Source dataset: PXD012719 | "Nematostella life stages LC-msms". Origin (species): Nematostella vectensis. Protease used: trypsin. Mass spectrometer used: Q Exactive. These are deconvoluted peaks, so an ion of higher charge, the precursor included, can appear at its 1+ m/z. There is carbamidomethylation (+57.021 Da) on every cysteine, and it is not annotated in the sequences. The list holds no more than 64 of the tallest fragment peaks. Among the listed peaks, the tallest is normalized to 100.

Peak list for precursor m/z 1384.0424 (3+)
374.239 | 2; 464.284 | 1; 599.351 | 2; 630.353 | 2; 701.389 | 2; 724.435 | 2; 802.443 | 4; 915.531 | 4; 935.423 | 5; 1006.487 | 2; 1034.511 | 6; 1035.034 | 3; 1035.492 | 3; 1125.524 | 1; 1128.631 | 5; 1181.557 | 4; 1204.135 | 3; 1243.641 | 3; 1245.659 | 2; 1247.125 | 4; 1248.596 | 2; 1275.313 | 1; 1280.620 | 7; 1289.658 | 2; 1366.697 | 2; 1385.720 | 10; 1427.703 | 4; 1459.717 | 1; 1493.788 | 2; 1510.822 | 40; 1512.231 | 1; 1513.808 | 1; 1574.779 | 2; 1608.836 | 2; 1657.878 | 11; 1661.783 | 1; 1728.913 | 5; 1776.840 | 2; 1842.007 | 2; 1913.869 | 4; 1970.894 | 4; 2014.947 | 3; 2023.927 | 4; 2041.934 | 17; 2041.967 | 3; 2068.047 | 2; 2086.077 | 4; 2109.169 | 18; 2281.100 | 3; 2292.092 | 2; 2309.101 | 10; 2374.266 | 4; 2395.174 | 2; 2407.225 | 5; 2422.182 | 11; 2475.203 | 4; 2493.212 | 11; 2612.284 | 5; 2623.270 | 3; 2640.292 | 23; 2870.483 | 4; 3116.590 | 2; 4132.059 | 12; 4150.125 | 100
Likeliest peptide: VIDSGPNDHVFVFFSDHGAPGLIAFPGLDNVLTAQQLNK
Assignment confidence: 99%
PTMs: none
Molecular formula: C190H285N49O56
Calculated mass: 4149.0960 Da
Mass error: +2.3 ppm
Share of listed intensity explained: 58%
Protein match: legumain (NEMVEDRAFT_v1g233595, A7STU6)
Order not shown by the fragments: V1-H9, P20-L22, P26-L28, N30-V31, L37-K39
Ion assignments: 374.24 = y3; 630.35 = y5; 701.39 = y6; 802.44 = y7; 915.53 = y8; 1128.63 = y10; 1243.64 = y11; 1510.82 = y14; 1657.88 = y15; 1728.91 = y16; 1842.01 = y17; 2109.17 = y20; 2374.27 = y23; 2870.48 = y27; 3116.59 = y29; 935.42 = b9; 1181.56 = b11; 1280.62 = b12; 1427.70 = b13; 1574.78 = b14; 1661.78 = b15; 1776.84 = b16; 1913.87 = b17; 1970.89 = b18; 2041.93 = b19; 2309.10 = b22; 2422.18 = b23; 2493.21 = b24; 1247.13 = b24^2+; 2640.29 = b25; 1493.79 = y14-NH3; 2023.93 = b19-H2O; 2292.09 = b22-NH3; 2475.20 = b24-H2O; 2623.27 = b25-NH3; 2281.10 = a22; 2612.28 = a25; 599.35 = int(PGLIAF)